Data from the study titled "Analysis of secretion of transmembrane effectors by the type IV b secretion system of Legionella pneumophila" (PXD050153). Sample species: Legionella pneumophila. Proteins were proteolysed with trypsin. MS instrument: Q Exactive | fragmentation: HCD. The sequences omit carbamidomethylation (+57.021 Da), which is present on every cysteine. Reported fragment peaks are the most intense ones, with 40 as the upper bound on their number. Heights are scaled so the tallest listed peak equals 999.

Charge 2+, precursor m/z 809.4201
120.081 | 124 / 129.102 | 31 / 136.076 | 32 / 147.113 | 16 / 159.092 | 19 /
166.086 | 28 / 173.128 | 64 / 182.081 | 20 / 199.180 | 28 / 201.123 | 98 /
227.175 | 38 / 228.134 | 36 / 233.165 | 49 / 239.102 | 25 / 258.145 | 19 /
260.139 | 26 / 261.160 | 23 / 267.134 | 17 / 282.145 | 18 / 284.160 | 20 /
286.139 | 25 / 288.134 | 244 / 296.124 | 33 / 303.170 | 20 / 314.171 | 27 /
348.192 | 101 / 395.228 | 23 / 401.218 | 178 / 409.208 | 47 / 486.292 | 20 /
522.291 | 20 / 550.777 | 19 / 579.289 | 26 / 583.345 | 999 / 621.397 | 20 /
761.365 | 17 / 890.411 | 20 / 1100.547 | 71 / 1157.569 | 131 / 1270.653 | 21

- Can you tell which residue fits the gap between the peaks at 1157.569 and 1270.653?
  Observed difference: 113.084. Matching residue: leucine or isoleucine (L/I). Residue mass: 113.084.

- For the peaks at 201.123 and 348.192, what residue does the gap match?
  Taking the difference yields 147.069, in agreement with phenylalanine (F), residue mass 147.068.

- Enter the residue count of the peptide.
  Number of residues: 14.

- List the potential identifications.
  SIFIGPLENELEEK [secure]

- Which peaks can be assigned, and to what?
  - 120.081: immonium F
- 129.102: y1-H2O
- 147.113: y1
- 173.128: a2
- 201.123: b2
- 258.145: y2-H2O
- 348.192: b3
- 550.777: y9^2
- 579.289: y10^2
- 761.365: y6
- 890.411: y7
- 1157.569: y10
- 1270.653: y11

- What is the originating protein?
  Putative phosphoenolpyruvate synthase regulatory protein (lpg1528, Q5ZVB2), residues 91 to 104.

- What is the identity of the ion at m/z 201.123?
  m/z 201.123 corresponds to b2, i.e. the first 2 residues (SI), charge 1+.

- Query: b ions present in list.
  b2 and b3.